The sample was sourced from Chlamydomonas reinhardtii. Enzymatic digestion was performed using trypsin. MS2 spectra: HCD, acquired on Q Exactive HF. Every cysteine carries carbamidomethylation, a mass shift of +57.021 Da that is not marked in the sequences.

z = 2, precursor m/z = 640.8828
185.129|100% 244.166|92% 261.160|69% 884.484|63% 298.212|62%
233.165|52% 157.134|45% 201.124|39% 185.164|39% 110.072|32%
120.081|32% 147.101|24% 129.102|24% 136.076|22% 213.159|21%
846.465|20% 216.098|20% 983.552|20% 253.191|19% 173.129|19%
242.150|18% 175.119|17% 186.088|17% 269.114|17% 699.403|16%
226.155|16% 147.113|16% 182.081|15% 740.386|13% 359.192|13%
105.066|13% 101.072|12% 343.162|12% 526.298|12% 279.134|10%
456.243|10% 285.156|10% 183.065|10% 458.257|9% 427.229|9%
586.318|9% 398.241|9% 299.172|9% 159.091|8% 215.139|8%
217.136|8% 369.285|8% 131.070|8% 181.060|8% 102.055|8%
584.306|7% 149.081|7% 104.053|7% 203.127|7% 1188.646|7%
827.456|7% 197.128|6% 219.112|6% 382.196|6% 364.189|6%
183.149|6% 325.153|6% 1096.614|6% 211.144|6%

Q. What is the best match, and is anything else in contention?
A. LALVGQLQVDPK (confidence 0.99)

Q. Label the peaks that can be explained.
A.
| m/z | ion |
|---|---|
| 147.113 | y1 |
| 244.166 | y2 |
| 359.192 | y3 |
| 458.257 | y4 |
| 586.318 | y5 |
| 699.403 | y6 |
| 827.456 | y7 |
| 884.484 | y8 |
| 983.552 | y9 |
| 185.129 | b2 |
| 298.212 | b3 |
| 129.102 | y1-H2O |
| 226.155 | y2-H2O |
| 157.134 | a2 |
| 285.156 | internal VGQ |
| 299.172 | internal GQL |
| 343.162 | internal QVD |
| 398.241 | internal LVGQ |
| 427.229 | internal GQLQ |
| 456.243 | internal LQVD |
| 101.072 | immonium Q |

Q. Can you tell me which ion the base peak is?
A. That's b2 at m/z 185.129, in other words the first 2 residues (LA), charge 1+.